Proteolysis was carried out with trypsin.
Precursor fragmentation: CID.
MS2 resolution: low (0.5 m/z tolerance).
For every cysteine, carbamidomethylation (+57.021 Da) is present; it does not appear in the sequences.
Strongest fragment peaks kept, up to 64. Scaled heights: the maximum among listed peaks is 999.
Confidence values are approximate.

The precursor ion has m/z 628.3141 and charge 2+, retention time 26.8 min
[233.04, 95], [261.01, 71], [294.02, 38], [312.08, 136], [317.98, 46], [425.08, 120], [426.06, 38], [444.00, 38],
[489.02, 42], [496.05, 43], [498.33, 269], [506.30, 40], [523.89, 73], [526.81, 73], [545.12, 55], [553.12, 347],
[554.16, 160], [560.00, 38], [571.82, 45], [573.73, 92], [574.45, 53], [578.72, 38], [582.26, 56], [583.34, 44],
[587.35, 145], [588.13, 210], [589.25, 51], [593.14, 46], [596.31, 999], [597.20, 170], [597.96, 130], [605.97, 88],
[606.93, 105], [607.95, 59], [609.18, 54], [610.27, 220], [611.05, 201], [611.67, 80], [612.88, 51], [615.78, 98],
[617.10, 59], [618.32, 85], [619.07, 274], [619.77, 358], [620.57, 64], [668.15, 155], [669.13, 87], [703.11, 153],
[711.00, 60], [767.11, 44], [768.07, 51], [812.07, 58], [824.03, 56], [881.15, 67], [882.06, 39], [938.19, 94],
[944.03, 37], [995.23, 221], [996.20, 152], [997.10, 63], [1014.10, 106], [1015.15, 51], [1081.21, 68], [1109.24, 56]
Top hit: M[+15.9949]LGGGGVDGAIHR, probability 0.99
Modifications: oxidation on M1
Molecular formula: C51H86N18O17S
Calculated monoisotopic mass: 1254.6139 Da
Cleavages seen: 9 of 12
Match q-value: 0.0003
Stretches of unproven order: M1-L2
Matched peaks: 233.04 = a2, 261.01 = b2, 294.02 = y2-H2O, 312.08 = y2, 317.98 = b3, 425.08 = y3, 426.06 = y3 iso1, 489.02 = b6, 496.05 = y4, 498.33 = y11++, 553.12 = y5, 554.16 = y5 iso1, 588.13 = b7, 589.25 = b7 iso1, 619.07 = p-H2O++, 668.15 = y6, 669.13 = y6 iso1, 703.11 = b8, 938.19 = y10, 995.23 = y11, 996.20 = y11 iso1, 1081.21 = b12